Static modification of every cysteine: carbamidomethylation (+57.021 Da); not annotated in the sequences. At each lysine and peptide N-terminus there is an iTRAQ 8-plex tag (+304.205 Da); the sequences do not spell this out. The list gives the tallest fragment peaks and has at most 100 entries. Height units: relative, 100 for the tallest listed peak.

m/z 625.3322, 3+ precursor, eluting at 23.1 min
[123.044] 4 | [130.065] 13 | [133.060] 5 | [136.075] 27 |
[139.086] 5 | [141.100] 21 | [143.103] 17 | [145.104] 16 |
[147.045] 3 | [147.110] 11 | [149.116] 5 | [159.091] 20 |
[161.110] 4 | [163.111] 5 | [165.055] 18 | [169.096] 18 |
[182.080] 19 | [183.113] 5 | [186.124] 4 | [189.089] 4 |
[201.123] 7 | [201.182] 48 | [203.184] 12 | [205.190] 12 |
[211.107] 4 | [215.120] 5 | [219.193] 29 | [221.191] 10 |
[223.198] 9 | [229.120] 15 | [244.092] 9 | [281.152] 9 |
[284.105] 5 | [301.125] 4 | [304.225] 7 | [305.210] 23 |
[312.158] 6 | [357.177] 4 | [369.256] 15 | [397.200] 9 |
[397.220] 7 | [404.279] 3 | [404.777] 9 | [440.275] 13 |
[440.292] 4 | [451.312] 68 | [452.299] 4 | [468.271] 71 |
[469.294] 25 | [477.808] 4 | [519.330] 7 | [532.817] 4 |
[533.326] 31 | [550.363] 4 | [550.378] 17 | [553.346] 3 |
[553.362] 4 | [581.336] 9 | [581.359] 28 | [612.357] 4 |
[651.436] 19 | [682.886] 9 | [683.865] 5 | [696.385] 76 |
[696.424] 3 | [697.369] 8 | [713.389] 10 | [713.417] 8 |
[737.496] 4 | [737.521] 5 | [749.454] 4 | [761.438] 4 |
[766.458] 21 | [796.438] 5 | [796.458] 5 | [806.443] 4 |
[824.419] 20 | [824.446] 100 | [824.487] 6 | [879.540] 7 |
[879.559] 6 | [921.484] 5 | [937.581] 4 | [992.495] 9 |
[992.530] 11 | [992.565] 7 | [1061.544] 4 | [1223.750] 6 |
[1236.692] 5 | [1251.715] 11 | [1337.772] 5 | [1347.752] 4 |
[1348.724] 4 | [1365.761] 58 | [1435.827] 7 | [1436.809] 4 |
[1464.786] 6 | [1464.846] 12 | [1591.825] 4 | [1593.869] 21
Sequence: KAEQWNVEVY
Confidence: 0.99
Close rivals: none
Mods: only the fixed ones; Calculated monoisotopic mass: 1873.0195 Da; Precursor error: -23.9 ppm; Matched intensity: 23%; Backbone bonds with an ion: 9 of 9
Assigned peaks: 182.080 = y1 | 281.152 = y2 | 737.521 = b1 | 369.256 = b1²⁺ | 404.777 = b2²⁺ | 937.581 = b3 | 469.294 = b3²⁺ | 533.326 = b4²⁺ | 1251.715 = b5 | 1365.761 = b6 | 1464.846 = b7 | 1593.869 = b8 | 1347.752 = b6-H2O | 1348.724 = b6-NH3 | 1337.772 = a6 | 136.075 = immonium Y | 159.091 = immonium W | 305.210 = cleaved tag
Likely also present: YLDQPALDTVK, 3+, precursor 624.35. Ions: 451.312 = y1 | 550.378 = y2 | 581.359 = b2 | 651.436 = y3 | 696.385 = b3 | 766.458 = y4 | 824.446 = b4 | 879.540 = y5 | 921.484 = b5 | 992.530 = b6

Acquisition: The sample analysed here came from Arachis hypogaea. Proteins were digested with trypsin. Mass spectrometer used: TripleTOF 5600.